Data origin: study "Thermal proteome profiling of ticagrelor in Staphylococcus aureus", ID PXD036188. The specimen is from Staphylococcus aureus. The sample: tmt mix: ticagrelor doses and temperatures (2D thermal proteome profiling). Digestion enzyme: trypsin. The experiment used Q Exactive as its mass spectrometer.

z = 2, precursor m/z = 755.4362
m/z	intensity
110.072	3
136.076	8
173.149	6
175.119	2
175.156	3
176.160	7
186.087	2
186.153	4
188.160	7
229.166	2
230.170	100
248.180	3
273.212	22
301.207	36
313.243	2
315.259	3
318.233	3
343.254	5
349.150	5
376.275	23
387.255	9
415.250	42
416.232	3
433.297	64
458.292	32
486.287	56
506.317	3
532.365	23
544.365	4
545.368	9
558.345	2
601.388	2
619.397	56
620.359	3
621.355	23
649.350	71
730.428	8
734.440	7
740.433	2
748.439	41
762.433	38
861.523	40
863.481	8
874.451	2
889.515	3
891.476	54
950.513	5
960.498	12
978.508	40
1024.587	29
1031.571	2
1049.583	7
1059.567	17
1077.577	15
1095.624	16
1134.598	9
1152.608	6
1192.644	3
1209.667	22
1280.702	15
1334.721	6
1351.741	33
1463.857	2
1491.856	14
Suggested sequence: [TMT6plex]-ANAYLESVGK[TMT6plex], very strong, 99%
Error: -1.7 ppm | Intensity explained: 86% | Bonds covered: 9 of 9 | Order taken from the database: none
Fragment ions: 136.076 is imm(Y) | 186.087 is int(NA) | 230.170 is whole tag | 273.212 is a1 | 301.207 is b1 | 349.150 is int(NAY) | 376.275 is y1 | 387.255 is a2 | 415.250 is b2 | 433.297 is y2 | 458.292 is a3 | 486.287 is b3 | 532.365 is y3 | 601.388 is y4-18 | 619.397 is y4 | 621.355 is a4 | 649.350 is b4 | 730.428 is y5-18 | 734.440 is a5 | 748.439 is y5 | 762.433 is b5 | 861.523 is y6 | 863.481 is a6 | 874.451 is b6-17 | 891.476 is b6 | 950.513 is a7 | 960.498 is b7-18 | 978.508 is b7 | 1024.587 is y7 | 1049.583 is a8 | 1059.567 is b8-18 | 1077.577 is b8 | 1095.624 is y8 | 1134.598 is b9 | 1192.644 is y9-17 | 1209.667 is y9